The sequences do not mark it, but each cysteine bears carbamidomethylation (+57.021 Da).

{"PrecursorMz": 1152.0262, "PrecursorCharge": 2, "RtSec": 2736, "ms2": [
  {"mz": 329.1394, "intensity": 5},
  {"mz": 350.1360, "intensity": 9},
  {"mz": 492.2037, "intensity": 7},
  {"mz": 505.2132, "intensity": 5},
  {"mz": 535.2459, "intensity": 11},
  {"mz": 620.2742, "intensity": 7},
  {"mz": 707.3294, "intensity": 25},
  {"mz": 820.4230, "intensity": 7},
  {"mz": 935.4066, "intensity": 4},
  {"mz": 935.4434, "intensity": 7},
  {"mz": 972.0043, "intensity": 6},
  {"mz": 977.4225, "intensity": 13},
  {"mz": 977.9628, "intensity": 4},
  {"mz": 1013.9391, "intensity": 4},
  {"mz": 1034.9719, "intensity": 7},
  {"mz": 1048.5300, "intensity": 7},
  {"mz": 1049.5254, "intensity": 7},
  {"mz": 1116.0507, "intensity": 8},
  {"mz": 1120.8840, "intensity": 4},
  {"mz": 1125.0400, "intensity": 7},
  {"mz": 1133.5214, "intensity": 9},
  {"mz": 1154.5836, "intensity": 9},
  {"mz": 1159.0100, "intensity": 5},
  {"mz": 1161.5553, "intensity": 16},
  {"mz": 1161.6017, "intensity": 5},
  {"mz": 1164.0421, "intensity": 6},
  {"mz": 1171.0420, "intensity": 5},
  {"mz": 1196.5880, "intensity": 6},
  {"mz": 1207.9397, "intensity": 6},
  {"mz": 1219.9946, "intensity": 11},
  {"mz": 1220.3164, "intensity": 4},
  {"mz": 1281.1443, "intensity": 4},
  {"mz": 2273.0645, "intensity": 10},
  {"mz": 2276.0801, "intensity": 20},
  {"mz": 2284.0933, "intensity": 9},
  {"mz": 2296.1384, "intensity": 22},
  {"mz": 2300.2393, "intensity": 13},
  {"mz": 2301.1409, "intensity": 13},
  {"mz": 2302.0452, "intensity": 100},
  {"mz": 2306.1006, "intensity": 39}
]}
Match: AYDAAGADELMFLDITASSEGR, 90%
Modified residues: none
Molecular formula: C98H151N25O37S
Theoretical neutral mass: 2302.0423 Da
Precursor mass error: -2.0 ppm
Bond coverage: 10 of 21
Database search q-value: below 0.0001
Protein: Imidazole glycerol phosphate synthase subunit HisF (hisF, B8GW15)
Protein positions: 38-59
Order taken from the database: A1-Y2, G6-A7, D8-L10, M11-F12, T16-A17, S18-R22
Marked peaks:
350.1360,b3
492.2037,b5
535.2459,y5
620.2742,b7
707.3294,y7
820.4230,y8
935.4434,y9
977.4225,b10
1034.9719,y20(2+)
1048.5300,y10
1049.5254,y10+i

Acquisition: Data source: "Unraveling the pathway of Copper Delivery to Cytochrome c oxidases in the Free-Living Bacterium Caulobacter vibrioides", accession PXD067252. This one is from Caulobacter vibrioides NA1000. Proteins were cut into peptides with trypsin. Instrument of acquisition: timsTOF Pro.